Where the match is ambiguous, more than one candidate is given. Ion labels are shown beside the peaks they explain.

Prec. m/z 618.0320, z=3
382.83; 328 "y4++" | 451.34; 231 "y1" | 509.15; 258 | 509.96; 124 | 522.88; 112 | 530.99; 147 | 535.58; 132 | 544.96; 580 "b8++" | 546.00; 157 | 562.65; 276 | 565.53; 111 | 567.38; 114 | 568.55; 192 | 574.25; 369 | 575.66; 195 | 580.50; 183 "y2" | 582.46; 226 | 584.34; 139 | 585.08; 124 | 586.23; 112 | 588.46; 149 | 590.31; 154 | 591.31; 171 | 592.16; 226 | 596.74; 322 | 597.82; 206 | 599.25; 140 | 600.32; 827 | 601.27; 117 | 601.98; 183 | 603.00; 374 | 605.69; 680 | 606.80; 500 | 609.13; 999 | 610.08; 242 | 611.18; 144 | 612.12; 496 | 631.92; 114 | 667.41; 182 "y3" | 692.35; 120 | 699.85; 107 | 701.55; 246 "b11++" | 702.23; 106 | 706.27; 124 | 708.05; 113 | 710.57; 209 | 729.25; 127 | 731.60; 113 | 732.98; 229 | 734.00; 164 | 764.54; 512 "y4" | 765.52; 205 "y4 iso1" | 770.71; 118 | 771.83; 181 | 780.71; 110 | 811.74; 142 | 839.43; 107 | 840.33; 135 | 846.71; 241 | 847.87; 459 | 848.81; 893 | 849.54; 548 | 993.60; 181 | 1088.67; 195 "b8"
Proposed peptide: (+304.21)-RPASLSTAPSEK(+304.21)
Confidence: 95%
Other possibilities: none close
PTMs: a TMTpro tag on the N-terminus and a TMTpro tag on K12
Formula: C68[13C]14H140N18[15N]4O25
Theoretical neutral mass: 1851.0711 Da
Precursor error: +1.7 ppm
Explained intensity: 17%
Bonds covered: 4 of 11
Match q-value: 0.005
Taxon: Homo sapiens
Residues the ladder does not order: R1-A8

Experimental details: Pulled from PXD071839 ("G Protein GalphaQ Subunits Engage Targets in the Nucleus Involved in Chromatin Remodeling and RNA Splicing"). organism=Homo sapiens. Sample details: strain: HEK293A; material: cells; extract: streptavidin pulldown of biotinylated proteins; multiplexed conditions: Galphaq(Q209L)-TurboID, Galphaq(wild type)-TurboID, TurboID-CaaX control. The proteins were cleaved with trypsin. The mass spectrometer used was Orbitrap Fusion, with CID as the fragmentation method. Fragments were measured at unit resolution, so match them within 0.5 m/z.